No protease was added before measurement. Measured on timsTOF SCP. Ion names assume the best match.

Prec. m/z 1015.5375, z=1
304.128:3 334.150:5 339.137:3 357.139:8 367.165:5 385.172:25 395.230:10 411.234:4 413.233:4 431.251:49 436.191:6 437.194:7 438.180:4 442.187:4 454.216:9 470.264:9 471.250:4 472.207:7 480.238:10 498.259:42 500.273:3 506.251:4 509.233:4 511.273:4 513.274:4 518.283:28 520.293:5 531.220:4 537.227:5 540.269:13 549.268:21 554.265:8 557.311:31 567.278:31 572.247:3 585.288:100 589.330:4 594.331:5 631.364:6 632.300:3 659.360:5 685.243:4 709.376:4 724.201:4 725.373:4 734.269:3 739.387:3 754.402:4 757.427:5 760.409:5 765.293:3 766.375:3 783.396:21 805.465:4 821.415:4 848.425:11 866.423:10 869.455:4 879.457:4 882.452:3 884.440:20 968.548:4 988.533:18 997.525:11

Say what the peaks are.
431.251: y4
518.283: y5
631.364: y6
760.409: y7
385.172: b4
498.259: b5
585.288: b6
783.396: b8
884.440: b9
500.273: y5-H2O
567.278: b6-H2O
866.423: b9-H2O
470.264: a5
997.525: prec-H2O

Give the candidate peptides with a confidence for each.
SPAELSPTTL (prob. 99%)